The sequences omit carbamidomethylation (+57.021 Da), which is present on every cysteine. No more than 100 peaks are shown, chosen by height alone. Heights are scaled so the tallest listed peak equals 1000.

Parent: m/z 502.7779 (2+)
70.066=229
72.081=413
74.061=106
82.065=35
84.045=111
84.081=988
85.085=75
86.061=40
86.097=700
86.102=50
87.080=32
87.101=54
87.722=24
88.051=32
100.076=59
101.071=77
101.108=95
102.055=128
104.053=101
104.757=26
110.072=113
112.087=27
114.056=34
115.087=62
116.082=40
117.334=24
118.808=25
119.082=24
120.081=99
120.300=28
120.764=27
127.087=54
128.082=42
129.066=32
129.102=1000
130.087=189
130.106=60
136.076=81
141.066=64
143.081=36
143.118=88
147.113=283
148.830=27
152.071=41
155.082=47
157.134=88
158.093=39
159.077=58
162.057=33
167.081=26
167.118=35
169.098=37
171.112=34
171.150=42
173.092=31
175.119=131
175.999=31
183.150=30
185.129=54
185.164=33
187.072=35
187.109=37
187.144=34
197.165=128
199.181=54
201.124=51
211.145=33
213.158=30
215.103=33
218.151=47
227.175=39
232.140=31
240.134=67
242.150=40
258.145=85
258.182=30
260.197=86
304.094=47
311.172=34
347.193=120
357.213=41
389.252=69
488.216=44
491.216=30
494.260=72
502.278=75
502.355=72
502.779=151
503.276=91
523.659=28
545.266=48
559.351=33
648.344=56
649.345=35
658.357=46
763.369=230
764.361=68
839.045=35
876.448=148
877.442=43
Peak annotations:
84.045  imm E-H2O
84.081  imm K-NH3
85.085  imm K-NH3 isotope
86.097  imm L/I
87.101  imm L/I isotope
101.108  a1
102.055  imm E
104.053  imm M
129.102  y1-H2O
130.087  y1-NH3
130.106  y1-H2O isotope
147.113  y1
258.145  y2-H2O
304.094  int(DGM)
347.193  y3
357.213  b3
494.260  prec-NH3 2+
502.779  prec 2+
503.276  prec 2+ isotope
545.266  b5
648.344  y6
649.345  y6 isotope
658.357  b6
763.369  y7
876.448  y8
Assignment: KIDGMIAEK
Probability: 99%
Modifications: none
Chemical formula: C43H77N11O14S
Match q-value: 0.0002
From protein: Adenylosuccinate lyase (purB, B0MBN7)
Protein positions: 213-221
Residues the ladder does not order: G4-M5, A7-E8

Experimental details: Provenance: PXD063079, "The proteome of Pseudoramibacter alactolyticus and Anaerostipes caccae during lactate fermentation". The study's record names Anaerostipes caccae and Pseudoramibacter alactolyticus. enzyme=trypsin. Mass spectrometer: Q Exactive. Fragmentation method: HCD.